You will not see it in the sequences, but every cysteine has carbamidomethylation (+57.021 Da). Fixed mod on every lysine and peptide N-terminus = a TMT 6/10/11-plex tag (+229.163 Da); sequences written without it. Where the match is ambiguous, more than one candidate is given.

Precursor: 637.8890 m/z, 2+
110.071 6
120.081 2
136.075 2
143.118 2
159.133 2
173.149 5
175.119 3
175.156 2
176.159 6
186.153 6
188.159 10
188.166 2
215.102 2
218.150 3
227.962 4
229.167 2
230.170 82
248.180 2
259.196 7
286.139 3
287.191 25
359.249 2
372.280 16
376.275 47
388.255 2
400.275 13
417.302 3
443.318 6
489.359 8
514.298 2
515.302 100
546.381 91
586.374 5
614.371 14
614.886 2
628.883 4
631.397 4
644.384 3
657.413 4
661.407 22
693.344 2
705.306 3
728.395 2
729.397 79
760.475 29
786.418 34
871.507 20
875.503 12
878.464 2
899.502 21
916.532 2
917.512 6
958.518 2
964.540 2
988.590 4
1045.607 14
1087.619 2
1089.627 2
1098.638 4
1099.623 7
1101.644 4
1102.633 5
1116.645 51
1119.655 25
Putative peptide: GLDVDGIK (0.99)
Modifications: only the fixed ones
Chemical formula: C51[13C]8H101N11[15N]2O17
Mass error: -1.0 ppm
Matched intensity: 75%
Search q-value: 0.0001
Protein match: ATP-dependent RNA helicase p62 (Rm62, P19109)
Location: 593-600
Organism: Drosophila melanogaster
Measured neutral mass: 1273.763 Da
Order not shown by the fragments: none
Explained peaks:
* 215.102 = DV internal
* 230.170 = whole tag
* 259.196 = a1
* 286.139 = DGI internal
* 287.191 = b1
* 359.249 = y1-NH3
* 372.280 = a2
* 376.275 = y1
* 400.275 = b2
* 489.359 = y2
* 515.302 = b3
* 546.381 = y3
* 586.374 = a4
* 614.371 = b4
* 628.883 = parent-H2O++
* 644.384 = y4-NH3
* 661.407 = y4
* 729.397 = b5
* 760.475 = y5
* 786.418 = b6
* 871.507 = a7
* 875.503 = y6
* 899.502 = b7
* 988.590 = y7

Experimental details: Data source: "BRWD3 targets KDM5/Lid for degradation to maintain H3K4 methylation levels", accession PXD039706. The sample comes from Drosophila melanogaster. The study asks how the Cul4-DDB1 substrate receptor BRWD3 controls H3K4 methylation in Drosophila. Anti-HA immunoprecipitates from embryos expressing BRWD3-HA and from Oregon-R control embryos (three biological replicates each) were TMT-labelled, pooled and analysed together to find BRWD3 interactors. Experimental condition: material: embryos; time: 18-24 h after egg laying; extract: anti-HA immunoprecipitation; mixed conditions: BRWD3-HA IP and Oregon-R control IP, 3 replicates each. Proteins were proteolysed with trypsin. Measured on Orbitrap Fusion (HCD).